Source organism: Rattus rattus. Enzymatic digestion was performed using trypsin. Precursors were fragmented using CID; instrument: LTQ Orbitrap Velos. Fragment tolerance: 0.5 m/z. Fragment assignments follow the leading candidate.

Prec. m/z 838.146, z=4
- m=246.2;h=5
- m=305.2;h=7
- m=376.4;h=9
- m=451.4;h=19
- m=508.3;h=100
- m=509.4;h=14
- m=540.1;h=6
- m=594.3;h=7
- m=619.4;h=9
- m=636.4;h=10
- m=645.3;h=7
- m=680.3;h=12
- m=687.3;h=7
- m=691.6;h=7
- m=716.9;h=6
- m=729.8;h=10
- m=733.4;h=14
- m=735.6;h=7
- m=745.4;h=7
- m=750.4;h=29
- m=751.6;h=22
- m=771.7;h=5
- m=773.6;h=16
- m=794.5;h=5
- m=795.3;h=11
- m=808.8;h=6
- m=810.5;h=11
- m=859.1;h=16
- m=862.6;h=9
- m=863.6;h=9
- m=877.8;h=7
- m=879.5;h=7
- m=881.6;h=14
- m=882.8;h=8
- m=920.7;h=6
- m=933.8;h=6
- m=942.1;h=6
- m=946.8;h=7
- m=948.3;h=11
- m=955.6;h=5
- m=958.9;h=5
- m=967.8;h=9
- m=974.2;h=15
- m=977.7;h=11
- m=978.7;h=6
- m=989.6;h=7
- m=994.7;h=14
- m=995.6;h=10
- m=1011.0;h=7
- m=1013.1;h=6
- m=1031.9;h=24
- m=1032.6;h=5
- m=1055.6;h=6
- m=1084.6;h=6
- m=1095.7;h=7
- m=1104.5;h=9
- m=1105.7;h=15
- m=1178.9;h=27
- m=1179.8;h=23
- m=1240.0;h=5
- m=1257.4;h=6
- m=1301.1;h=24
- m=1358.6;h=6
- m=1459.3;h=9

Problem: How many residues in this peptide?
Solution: The peptide has 23 residues.

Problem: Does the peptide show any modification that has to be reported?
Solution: Yes, the following: an iTRAQ 8-plex tag on the N-terminus, oxidation on M17 and an iTRAQ 8-plex tag on K23.

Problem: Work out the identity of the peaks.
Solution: y1 451.4, y2 508.3, y3 636.4, y4 750.4, y5 879.5, y6 994.7, b4 735.6, b9++ 680.3, b10++ 729.8, b11++ 794.5, b12++ 859.1, b14++ 974.2, b15++ 1031.9, b17++ 1178.9, b19++ 1301.1, y3-NH3 619.4, y4-NH3 733.4, y5-NH3 862.6, a1 376.4, a5 863.6, y2 isotope 509.4, y6 isotope 995.6

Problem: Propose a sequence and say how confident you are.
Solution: (+304.21)-VAPYRPDQQVEEDDDFM(+15.99)DENQGK(+304.21) - near certain

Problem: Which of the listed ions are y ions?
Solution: y1, y2, y3, y4, y5 and y6.

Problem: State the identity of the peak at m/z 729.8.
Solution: The signal at m/z 729.8 is annotated b10++: the first 10 residues (VAPYRPDQQV), charge 2+.

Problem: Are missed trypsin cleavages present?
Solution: Missed cleavages: none.

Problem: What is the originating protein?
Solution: SPT6 homolog, histone chaperone and transcription elongation factor (Supt6h, F1LR36, Rattus norvegicus), residues 755 to 777 (shared; other genes: 1).